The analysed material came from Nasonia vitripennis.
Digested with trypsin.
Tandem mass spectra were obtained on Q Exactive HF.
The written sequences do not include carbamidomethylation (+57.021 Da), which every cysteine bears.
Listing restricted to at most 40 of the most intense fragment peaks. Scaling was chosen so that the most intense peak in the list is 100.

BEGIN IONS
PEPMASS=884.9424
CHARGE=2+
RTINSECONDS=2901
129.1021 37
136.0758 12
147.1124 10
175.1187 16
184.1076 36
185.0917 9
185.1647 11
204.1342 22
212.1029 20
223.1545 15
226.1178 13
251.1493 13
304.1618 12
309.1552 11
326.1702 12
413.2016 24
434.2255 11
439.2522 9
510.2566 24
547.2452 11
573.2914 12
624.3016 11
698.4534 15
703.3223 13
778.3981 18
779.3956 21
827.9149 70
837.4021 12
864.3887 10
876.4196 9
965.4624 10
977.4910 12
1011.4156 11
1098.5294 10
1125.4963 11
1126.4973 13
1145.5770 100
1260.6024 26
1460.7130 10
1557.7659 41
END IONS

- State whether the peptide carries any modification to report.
  No modifications to list.

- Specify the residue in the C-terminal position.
  Lysine, K.

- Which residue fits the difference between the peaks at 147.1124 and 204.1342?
  The separation is 57.0218, consistent with glycine (G) at residue mass 57.0215.

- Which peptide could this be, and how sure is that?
  1) NPPSLDPAAQGSSLTEGK | 99%

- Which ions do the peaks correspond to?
    1145.5770 y12
  827.9149 y17++
  1557.7659 y16
  129.1021 y1-H2O
  184.1076 a2
  1260.6024 y13
  413.2016 internal-PSLD
  510.2566 internal-PPSLD
  204.1342 y2
  779.3956 y16++
  212.1029 b2
  778.3981 y8
  573.2914 y12++
  977.4910 y10
  326.1702 internal-LDP
  434.2255 y4
  309.1552 b3
  624.3016 b6
  1460.7130 y15
  147.1124 y1
  876.4196 prec-NH3++
  185.0917 internal-PS